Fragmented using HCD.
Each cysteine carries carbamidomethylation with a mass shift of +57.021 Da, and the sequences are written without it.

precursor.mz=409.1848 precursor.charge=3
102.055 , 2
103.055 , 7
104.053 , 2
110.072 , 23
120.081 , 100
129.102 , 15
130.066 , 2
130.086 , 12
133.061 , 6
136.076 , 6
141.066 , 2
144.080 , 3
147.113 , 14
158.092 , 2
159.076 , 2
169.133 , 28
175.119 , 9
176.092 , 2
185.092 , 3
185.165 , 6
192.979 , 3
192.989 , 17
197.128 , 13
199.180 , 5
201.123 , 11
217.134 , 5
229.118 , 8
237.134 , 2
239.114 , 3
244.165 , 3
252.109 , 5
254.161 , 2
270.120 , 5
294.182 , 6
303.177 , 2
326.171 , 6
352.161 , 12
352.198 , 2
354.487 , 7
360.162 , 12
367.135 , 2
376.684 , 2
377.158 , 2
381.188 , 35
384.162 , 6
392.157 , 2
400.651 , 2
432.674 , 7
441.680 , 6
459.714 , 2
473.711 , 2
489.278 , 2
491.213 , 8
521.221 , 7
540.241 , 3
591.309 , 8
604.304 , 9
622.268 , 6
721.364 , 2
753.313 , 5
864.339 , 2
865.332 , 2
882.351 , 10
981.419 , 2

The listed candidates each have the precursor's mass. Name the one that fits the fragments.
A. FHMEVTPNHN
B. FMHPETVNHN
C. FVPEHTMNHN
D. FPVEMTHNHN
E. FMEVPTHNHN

Answer: D
How many b and y ions does each candidate match? 3 for A, 3 for B, 7 for C, 11 for D and 6 for E.

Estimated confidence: 0.99
What each peak is:
* 102.055 = immonium E
* 104.053 = immonium M
* 110.072 = immonium H
* 120.081 = immonium F
* 133.061 = y1
* 169.133 = int. PV-CO
* 197.128 = int. PV
* 201.123 = int. VE-CO
* 217.134 = a2
* 229.118 = int. VE
* 239.114 = int. TH
* 252.109 = y2-H2O
* 270.120 = y2
* 326.171 = int. PVE
* 360.162 = y9³⁺
* 367.135 = y3-NH3
* 377.158 = y6²⁺
* 384.162 = y3
* 432.674 = y7-H2O²⁺
* 441.680 = y7²⁺
* 491.213 = y8²⁺
* 521.221 = y4
* 622.268 = y5
* 753.313 = y6
* 864.339 = y7-H2O
* 865.332 = y7-NH3
* 882.351 = y7
* 981.419 = y8